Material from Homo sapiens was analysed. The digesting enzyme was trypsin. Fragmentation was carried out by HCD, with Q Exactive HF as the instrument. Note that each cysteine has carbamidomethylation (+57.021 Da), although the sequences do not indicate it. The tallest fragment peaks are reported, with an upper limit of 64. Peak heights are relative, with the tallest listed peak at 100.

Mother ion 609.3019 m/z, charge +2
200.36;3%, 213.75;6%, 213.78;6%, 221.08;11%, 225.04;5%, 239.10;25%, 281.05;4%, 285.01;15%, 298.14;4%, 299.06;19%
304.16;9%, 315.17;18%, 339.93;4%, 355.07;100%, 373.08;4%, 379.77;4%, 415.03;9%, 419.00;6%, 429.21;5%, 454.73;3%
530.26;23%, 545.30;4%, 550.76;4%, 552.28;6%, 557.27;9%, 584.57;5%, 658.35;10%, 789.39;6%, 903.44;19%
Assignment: NK[Lactyl]NMKPEER
Estimated probability: 90%
Theoretical neutral mass: 1216.5870 Da; Protein match: RNA-binding protein 27 (RBM27, Q9P2N5); Location: 851-859; Protein's organism: Homo sapiens; Precursor neutral mass: 1216.589 Da; Order not fixed by the main ion series: P6-E7, E8-R9
Fragment matches: 304.16 -> y2, 530.26 -> y4, 658.35 -> y5, 789.39 -> y6, 903.44 -> y7, 552.28 -> y8^2, 315.17 -> b2, 429.21 -> b3, 298.14 -> b2-NH3